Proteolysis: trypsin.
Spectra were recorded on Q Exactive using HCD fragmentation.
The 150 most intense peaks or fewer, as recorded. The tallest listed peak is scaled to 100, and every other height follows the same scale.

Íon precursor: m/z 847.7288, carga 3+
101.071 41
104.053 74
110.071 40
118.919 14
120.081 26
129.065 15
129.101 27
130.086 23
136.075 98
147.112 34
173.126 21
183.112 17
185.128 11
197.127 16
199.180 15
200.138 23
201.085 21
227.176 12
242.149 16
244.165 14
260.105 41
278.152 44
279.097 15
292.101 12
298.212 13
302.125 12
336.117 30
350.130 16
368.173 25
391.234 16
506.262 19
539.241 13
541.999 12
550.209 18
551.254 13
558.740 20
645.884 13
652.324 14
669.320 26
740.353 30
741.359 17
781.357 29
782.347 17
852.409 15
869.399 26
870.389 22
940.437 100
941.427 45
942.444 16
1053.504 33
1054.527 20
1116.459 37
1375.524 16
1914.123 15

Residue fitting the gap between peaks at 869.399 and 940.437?
The separation is 71.038, consistent with alanine (A) at residue mass 71.037.

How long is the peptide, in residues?
It has 22 residues.

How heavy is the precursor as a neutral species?
2540.165 Da [(m/z − 1.00728) × 3].

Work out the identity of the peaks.
940.437	y8
136.075	immonium Y
104.053	immonium M
278.152	y2
260.105	internal MQ
101.071	immonium Q
110.071	immonium H
1116.459	b10
147.112	y1
1053.504	y9
336.117	internal YGD
740.353	y6
781.357	b7
129.101	y1-18
669.320	y5
869.399	y7
368.173	b3
130.086	y1-17
201.085	internal AE
558.740	b10(2+)
506.262	y4
741.359	y6 13C
350.130	internal EYG
391.234	y3
242.149	internal QL
279.097	internal YD
199.180	internal LI-28
652.324	b6
539.241	b5
298.212	internal LIA
227.176	internal LI
185.128	internal IA

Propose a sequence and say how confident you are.
  MVHNGIEYGDMQLIAEAYDIMK, probability 99%

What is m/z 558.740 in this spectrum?
m/z 558.740 = b10(2+); the first 10 residues (MVHNGIEYGD), charge 2+.